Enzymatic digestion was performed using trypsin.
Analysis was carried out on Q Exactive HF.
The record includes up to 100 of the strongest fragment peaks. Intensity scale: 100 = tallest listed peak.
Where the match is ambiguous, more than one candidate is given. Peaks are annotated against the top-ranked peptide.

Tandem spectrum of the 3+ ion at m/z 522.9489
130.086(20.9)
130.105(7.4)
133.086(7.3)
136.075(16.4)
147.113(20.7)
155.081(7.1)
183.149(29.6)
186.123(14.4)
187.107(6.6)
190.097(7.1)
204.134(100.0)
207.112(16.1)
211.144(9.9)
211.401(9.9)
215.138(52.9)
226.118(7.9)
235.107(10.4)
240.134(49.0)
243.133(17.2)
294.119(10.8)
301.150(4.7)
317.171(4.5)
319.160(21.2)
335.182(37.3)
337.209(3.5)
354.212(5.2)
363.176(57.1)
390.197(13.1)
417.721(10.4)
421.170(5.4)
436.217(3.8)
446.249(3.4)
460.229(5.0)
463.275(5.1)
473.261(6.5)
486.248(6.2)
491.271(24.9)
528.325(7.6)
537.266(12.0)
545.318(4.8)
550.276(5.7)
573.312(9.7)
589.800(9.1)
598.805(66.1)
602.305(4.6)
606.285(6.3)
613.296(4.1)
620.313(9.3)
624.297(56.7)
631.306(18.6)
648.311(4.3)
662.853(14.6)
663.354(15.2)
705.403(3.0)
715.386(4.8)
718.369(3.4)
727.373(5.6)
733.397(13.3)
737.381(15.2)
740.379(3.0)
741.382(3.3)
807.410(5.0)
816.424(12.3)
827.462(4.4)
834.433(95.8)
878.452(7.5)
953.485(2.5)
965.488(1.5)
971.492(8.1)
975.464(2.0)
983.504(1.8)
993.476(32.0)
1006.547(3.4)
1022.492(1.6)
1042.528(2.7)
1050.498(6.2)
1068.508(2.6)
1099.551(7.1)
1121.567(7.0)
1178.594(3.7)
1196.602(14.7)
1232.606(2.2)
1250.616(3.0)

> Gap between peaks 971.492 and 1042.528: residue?
The difference is 71.036, which corresponds to alanine (A), residue mass 71.037.

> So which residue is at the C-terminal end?
Lysine, i.e. K.

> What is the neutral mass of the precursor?
Neutral mass: 1565.825 Da; formula: (m/z − 1.00728) × 3.

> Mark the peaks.
147.113 [y1], 204.134 [y2], 319.160 [y3], 390.197 [y4], 537.266 [y5], 624.297 [y6], 737.381 [y7], 834.433 [y8], 417.721 [y8(2+)], 971.492 [y9], 486.248 [y9(2+)], 1042.528 [y10], 1099.551 [y11], 550.276 [y11(2+)], 1196.602 [y12], 598.805 [y12(2+)], 662.853 [y13(2+)], 727.373 [y14(2+)], 243.133 [b2], 733.397 [b7], 130.086 [y1-NH3], 186.123 [y2-H2O], 187.107 [y2-NH3], 301.150 [y3-H2O], 606.285 [y6-H2O], 816.424 [y8-H2O], 953.485 [y9-H2O], 1178.594 [y12-H2O], 589.800 [y12-H2O(2+)], 718.369 [y14-H2O(2+)], 715.386 [b7-H2O], 215.138 [a2], 705.403 [a7], 155.081 [int(PG)], 183.149 [int(PI-CO)], 207.112 [int(SF-CO)], 211.144 [int(PI)], 226.118 [int(PGA)], 235.107 [int(SF)], 354.212 [int(KPGA)], 363.176 [int(PGAH)], 421.170 [int(SFAD)], 460.229 [int(PGAHP)], 573.312 [int(PGAHPI)], 631.306 [int(PISFAD)], 663.354 [y13(2+) M+1]

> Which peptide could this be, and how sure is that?
IEKPGAHPISFADGK
Estimated confidence: 0.99

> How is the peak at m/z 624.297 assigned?
Peak m/z 624.297 -> y6: the last 6 residues (SFADGK), charge 1+.

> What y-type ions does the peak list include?
y1, y2, y3, y4, y5, y6, y7, y8, y9, y10, y11, y12, y13 and y14.

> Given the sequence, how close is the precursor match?
That is an error of +3.0 ppm, since the calculated m/z is 522.9473.